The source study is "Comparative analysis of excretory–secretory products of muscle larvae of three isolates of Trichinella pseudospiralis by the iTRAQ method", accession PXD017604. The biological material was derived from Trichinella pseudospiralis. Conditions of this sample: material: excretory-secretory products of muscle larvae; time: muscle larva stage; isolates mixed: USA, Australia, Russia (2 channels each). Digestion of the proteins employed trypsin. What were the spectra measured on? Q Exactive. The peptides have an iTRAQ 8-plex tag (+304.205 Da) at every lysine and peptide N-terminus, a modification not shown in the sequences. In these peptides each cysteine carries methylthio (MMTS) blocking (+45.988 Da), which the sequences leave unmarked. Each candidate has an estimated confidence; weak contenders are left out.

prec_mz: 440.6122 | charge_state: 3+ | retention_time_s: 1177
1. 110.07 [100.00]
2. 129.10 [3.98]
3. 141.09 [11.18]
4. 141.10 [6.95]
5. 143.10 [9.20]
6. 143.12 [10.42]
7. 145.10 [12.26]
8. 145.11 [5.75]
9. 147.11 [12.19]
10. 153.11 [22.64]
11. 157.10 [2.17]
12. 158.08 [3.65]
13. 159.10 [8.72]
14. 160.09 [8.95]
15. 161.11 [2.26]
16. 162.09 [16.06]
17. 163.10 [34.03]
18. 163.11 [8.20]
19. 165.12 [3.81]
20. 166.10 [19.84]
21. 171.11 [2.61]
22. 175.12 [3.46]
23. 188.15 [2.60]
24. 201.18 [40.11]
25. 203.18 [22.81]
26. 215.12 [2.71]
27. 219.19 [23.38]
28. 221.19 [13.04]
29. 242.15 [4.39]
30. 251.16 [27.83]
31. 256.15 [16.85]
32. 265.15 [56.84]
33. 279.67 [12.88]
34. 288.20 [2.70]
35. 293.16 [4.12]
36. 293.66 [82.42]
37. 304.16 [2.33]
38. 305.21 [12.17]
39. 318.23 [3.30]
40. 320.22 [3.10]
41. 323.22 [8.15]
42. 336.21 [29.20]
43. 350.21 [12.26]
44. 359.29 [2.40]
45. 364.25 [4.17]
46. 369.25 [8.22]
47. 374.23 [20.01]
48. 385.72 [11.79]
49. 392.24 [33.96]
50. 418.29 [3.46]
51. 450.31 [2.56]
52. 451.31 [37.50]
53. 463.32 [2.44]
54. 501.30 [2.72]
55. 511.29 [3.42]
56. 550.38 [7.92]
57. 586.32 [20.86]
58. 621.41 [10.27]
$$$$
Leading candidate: SHGIAVK (confident)
Intensity explained: 50%; Backbone bonds with an ion: 6 of 6; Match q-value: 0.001; Protein's organism: Trichinella pseudospiralis; Residues whose order the peaks leave open: none
What each peak is: 110.07 (immonium H); 143.12 (internal GI-CO); 171.11 (internal GI); 242.15 (internal GIA); 256.15 (b2-H2O(2+)); 265.15 (b2(2+)); 293.66 (b3(2+)); 305.21 (intact tag); 350.21 (b4(2+)); 364.25 (a1); 385.72 (b5(2+)); 392.24 (b1); 451.31 (y1); 501.30 (a2); 511.29 (b2-H2O); 550.38 (y2); 586.32 (b3); 621.41 (y3)